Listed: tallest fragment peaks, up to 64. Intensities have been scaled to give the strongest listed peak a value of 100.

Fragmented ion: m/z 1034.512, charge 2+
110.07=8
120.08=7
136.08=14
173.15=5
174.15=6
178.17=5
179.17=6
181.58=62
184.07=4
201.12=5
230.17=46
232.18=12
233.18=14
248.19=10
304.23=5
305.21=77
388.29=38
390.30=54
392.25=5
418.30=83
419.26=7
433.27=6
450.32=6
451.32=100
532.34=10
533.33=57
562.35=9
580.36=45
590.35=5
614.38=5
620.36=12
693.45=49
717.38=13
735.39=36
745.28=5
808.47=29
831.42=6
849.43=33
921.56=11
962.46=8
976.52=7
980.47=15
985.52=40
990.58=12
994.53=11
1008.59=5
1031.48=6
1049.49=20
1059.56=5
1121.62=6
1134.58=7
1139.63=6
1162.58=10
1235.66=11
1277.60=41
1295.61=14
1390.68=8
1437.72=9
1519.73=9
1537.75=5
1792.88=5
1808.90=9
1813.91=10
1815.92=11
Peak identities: 451.32 (y1), 418.30 (b1), 305.21 (cleaved tag), 533.33 (b2), 390.30 (a1), 693.45 (y3), 580.36 (y2), 1277.60 (b9-H3PO4), 985.52 (precursor-H3PO4(2+)), 735.39 (b4), 849.43 (b5), 808.47 (y4), 1049.49 (b7-H3PO4), 980.47 (b6), 717.38 (b4-H2O), 620.36 (b3), 990.58 (y6-H3PO4), 921.56 (y5), 1235.66 (y8-H3PO4), 1162.58 (b8-H3PO4), 1519.73 (b11-H3PO4), 1437.72 (y10-H3PO4), 562.35 (y2-H2O), 1390.68 (b10-H3PO4), 962.46 (b6-H2O), 1121.62 (y7-H3PO4), 831.42 (b5-H2O)
Interpretation: [TMTpro]-IDSDNMS[Phospho]IDIEK[TMTpro]
Confidence: 99%
Cleavages seen: 11 of 11
Protein match: Uncharacterized protein (PF3D7_0918700, Q8I2W6)
Position in protein: 276-287
Organism: Plasmodium falciparum

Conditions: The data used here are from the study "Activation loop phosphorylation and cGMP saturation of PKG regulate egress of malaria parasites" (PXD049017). The sample was taken from Plasmodium falciparum 3D7. Experimental condition: strain: 3D7; material: schizonts; treatment: compound 2 for 2 h then washout for 15 min; extract: phosphopeptides (SMOAC TiO2 and Fe-NTA), high pH reversed-phase fraction; tmt mix: PKG-GFP control, pkg T695A and pkg T695E lines (rapamycin treated), 3 biological x 2 technical replicates; fraction: 4. Proteins were digested with trypsin. How were the spectra acquired? On Orbitrap Eclipse, using HCD.